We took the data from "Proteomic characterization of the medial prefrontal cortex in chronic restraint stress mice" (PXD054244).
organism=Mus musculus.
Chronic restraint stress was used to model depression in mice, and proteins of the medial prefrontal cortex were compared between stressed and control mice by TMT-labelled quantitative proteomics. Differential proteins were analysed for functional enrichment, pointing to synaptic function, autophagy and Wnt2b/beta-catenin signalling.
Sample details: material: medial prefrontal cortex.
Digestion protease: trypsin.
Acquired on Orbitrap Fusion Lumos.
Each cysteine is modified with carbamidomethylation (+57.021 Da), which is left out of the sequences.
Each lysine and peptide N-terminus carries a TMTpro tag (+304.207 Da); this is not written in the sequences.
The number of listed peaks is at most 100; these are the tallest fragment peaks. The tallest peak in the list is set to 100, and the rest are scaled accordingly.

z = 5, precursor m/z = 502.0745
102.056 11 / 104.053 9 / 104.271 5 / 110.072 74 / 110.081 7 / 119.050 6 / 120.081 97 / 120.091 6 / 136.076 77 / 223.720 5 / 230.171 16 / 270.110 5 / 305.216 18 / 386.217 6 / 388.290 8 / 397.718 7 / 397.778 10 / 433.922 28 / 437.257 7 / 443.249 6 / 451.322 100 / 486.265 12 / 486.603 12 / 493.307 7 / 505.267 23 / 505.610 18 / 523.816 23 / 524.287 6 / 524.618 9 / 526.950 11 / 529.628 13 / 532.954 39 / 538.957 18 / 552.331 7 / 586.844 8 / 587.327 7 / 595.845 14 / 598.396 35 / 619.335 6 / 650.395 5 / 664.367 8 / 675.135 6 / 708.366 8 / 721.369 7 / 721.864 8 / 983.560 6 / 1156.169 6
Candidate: GKHDGSHEGTMYFK - 0.99
Mods: only the fixed ones; Error: +4.2 ppm; Matched intensity: 69%; Bonds covered: 10 of 13; Source protein: Tubulin-specific chaperone E (Tbce, Q8CIV8); Position in protein: 47-60; Measured neutral mass: 2505.336 Da
Assigned peaks: 451.32: y1, 598.40: y2, 397.78: b2(2+), 523.82: b4(2+), 552.33: b5(2+), 595.85: b6(2+), 664.37: b7(2+), 443.25: b7(3+), 486.27: b8(3+), 505.27: b9(3+), 538.96: b10(3+), 721.86: y10-H2O(2+), 586.84: b6-H2O(2+), 587.33: b6-NH3(2+), 102.06: imm(E), 104.05: imm(M), 110.07: imm(H), 120.08: imm(F), 136.08: imm(Y), 305.22: tag ion, 486.60: b8(3+)+i